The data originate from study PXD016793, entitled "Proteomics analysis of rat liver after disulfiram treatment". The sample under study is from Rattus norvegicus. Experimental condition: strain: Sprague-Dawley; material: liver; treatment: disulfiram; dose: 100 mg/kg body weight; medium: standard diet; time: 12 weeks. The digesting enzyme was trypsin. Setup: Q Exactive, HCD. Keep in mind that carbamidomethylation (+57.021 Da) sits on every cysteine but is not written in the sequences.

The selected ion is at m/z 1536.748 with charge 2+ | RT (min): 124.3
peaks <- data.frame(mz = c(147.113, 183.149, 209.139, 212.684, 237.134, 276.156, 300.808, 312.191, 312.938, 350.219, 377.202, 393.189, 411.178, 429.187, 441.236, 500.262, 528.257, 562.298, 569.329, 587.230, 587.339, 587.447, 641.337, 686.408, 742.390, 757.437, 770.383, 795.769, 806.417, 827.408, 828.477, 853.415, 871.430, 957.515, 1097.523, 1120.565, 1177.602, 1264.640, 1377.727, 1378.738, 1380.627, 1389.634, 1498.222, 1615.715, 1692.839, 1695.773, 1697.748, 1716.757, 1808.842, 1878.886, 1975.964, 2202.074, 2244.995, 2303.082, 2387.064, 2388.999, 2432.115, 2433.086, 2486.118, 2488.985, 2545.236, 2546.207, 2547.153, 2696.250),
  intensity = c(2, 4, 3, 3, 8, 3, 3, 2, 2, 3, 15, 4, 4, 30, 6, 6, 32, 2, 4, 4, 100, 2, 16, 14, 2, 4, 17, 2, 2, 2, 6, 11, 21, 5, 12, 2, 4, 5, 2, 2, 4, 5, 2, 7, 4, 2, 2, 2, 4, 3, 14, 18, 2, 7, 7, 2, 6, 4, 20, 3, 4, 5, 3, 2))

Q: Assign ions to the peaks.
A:
587.34: y5
528.26: b4
429.19: b3
871.43: b7
2486.12: b22
2202.07: y20
770.38: b6
641.34: b5
377.20: y3
1975.96: y18
686.41: y6
1097.52: b9
853.42: b7-H2O
237.13: int. HV
2303.08: y21
2387.06: b21
2432.12: y22
828.48: y8
500.26: a4
441.24: int. IETP
957.52: y9
1264.64: y12
757.44: y7
1177.60: y11
1808.84: b15
2545.24: y23
569.33: y5-H2O
1380.63: b12
411.18: b3-H2O
1692.84: y15
209.14: int. HV-CO
276.16: y2
350.22: int. HVI
1878.89: y17
742.39: a6
1695.77: b14
2245.00: b19
1378.74: y13 isotope
2696.25: b24
312.19: int. PIT
1377.73: y13
147.11: y1

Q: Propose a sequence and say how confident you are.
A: YQHVIETPEPGEWELSGYEAAVPITEK
Confidence: 99%

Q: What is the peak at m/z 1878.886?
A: m/z 1878.886, ion y17, the last 17 residues (GEWELSGYEAAVPITEK), charge 1+.